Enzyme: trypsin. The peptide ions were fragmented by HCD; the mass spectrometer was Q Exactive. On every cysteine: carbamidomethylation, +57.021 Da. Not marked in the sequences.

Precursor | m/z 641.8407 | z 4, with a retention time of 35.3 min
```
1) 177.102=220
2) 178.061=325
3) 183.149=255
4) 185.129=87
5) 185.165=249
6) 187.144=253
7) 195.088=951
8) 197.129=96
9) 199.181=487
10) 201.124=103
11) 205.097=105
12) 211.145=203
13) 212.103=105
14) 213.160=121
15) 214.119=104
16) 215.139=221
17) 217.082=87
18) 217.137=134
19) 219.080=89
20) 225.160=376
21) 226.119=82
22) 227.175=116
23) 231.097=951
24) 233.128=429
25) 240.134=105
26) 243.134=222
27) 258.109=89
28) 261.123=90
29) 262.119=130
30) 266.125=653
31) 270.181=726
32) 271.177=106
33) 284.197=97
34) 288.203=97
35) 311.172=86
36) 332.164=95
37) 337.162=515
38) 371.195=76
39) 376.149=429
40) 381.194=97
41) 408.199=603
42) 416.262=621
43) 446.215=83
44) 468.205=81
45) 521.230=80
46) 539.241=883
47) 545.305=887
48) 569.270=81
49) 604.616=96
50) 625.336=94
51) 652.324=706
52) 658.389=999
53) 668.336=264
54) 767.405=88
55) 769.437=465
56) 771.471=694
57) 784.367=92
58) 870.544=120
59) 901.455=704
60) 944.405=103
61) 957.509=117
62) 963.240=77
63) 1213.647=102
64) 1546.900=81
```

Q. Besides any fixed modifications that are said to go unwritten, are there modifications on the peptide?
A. No reportable modification.

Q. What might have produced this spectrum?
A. GHAAAMLPYDPARDEVVIIEQIR
How sure: almost certain, 99%

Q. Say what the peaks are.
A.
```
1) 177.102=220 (?)
2) 178.061=325 (?)
3) 183.149=255 (internal-LP-CO)
4) 185.129=87 (?)
5) 185.165=249 (internal-VI-CO)
6) 187.144=253 (?)
7) 195.088=951 (b2)
8) 197.129=96 (?)
9) 199.181=487 (internal-II-CO)
10) 201.124=103 (?)
11) 205.097=105 (?)
12) 211.145=203 (internal-LP)
13) 212.103=105 (?)
14) 213.160=121 (internal-VI)
15) 214.119=104 (internal-AAA)
16) 215.139=221 (internal-IE-CO)
17) 217.082=87 (?)
18) 217.137=134 (?)
19) 219.080=89 (?)
20) 225.160=376 (?)
21) 226.119=82 (?)
22) 227.175=116 (internal-II)
23) 231.097=951 (?)
24) 233.128=429 (internal-PY-CO)
25) 240.134=105 (?)
26) 243.134=222 (internal-IE)
27) 258.109=89 (internal-EQ)
28) 261.123=90 (internal-PY)
29) 262.119=130 (?)
30) 266.125=653 (b3)
31) 270.181=726 (?)
32) 271.177=106 (y2-NH3)
33) 284.197=97 (?)
34) 288.203=97 (y2)
35) 311.172=86 (?)
36) 332.164=95 (?)
37) 337.162=515 (b4)
38) 371.195=76 (internal-IEQ)
39) 376.149=429 (internal-PYD)
40) 381.194=97 (?)
41) 408.199=603 (b5)
42) 416.262=621 (y3)
43) 446.215=83 (?)
44) 468.205=81 (?)
45) 521.230=80 (b6-H2O)
46) 539.241=883 (b6)
47) 545.305=887 (y4)
48) 569.270=81 (internal-PARDE)
49) 604.616=96 (?)
50) 625.336=94 (?)
51) 652.324=706 (b7)
52) 658.389=999 (y5)
53) 668.336=264 (internal-PARDEV)
54) 767.405=88 (?)
55) 769.437=465 (y13++)
56) 771.471=694 (y6)
57) 784.367=92 (?)
58) 870.544=120 (y7)
59) 901.455=704 (?)
60) 944.405=103 (?)
61) 957.509=117 (?)
62) 963.240=77 (?)
63) 1213.647=102 (?)
64) 1546.900=81 (?)
```

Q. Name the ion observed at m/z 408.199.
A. It is b5 at m/z 408.199: the first 5 residues (GHAAA), charge 1+.

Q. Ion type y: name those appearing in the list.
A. y2, y3, y4, y5, y6, y7 and y13.